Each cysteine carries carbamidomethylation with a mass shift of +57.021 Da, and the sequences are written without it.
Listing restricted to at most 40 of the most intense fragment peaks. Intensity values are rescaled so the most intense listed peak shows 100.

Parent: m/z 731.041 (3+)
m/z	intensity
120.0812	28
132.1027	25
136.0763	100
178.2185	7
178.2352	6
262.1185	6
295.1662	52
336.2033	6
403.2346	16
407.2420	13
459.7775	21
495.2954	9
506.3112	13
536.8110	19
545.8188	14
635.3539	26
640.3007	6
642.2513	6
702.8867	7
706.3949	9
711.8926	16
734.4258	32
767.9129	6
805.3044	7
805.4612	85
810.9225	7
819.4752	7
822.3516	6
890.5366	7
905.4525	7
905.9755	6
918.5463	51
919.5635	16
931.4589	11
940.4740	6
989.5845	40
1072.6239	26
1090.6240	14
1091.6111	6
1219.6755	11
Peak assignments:
m/z 132.1027: y1
m/z 295.1662: y2
m/z 640.3007: y6
m/z 336.2033: b3
m/z 407.2420: b4
m/z 506.3112: b5
m/z 635.3539: b6
m/z 734.4258: b7
m/z 805.4612: b8
m/z 403.2346: b8²⁺
m/z 918.5463: b9
m/z 459.7775: b9²⁺
m/z 989.5845: b10
m/z 495.2954: b10²⁺
m/z 1090.6240: b11
m/z 545.8188: b11²⁺
m/z 711.8926: b14²⁺
m/z 1072.6239: b11-H2O
m/z 536.8110: b11-H2O²⁺
m/z 702.8867: b14-H2O²⁺
m/z 810.9225: b16-H2O²⁺
m/z 940.4740: b19-NH3²⁺
m/z 262.1185: internal FN
m/z 120.0812: imm F
m/z 136.0763: imm Y
Leading candidate: VVHAVEVALATFNAESNGSYL 0.99
Theoretical neutral mass: 2190.0957 Da; Bonds covered: 13 of 20; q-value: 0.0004; Protein match: Alpha-2-HS-glycoprotein (AHSG, P12763); Residues: 160-180; Protein's organism: Bos taurus; Precursor neutral mass: 2190.101 Da; Peptide ends: one end was not made by the enzyme

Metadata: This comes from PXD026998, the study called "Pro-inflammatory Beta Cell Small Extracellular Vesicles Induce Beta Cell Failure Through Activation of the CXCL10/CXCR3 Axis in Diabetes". Organism of origin: Mus musculus. Conditions of this sample: strain: MIN6; material: small extracellular vesicles from beta cells. Digested with trypsin. The mass spectrometer used was Orbitrap Fusion Lumos, with HCD as the fragmentation method.